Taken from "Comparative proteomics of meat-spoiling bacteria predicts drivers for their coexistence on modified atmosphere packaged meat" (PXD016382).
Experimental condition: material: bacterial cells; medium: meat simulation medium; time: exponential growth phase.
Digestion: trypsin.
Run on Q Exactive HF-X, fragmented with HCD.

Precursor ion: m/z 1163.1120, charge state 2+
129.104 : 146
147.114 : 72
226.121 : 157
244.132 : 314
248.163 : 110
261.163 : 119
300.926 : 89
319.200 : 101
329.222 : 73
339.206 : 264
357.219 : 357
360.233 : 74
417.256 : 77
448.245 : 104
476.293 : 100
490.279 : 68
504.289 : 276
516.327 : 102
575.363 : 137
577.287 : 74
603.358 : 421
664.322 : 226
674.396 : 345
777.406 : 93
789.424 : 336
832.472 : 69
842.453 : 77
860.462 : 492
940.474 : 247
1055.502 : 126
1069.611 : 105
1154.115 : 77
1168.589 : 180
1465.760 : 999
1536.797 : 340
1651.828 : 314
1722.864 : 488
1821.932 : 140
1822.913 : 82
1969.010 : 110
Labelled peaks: y1 (147.114), y2 (248.163), y3 (319.200), y4 (448.245), y5 (577.287), y6 (664.322), y7 (777.406), y8 (940.474), y9 (1055.502), y10 (1168.589), y13 (1465.760), y14 (1536.797), y15 (1651.828), y16 (1722.864), y17 (1821.932), y18 (1969.010), b2 (244.132), b3 (357.219), b4 (504.289), b5 (603.358), b6 (674.396), b7 (789.424), b8 (860.462), y1-H2O (129.104), b2-H2O (226.121), b3-H2O (339.206), b8-H2O (842.453), a3 (329.222), a4 (476.293), a5 (575.363), a8 (832.472), precursor-H2O(2+) (1154.115), IF internal (261.163), IFV internal (360.233)
Candidates, best first: {"DKIFVADAPSILDYLSEEATK": "99%"}
Calculated monoisotopic mass: 2324.1788 Da
Precursor mass error: +13.2 ppm
Explained intensity: 94%
Bond coverage: 17 of 20
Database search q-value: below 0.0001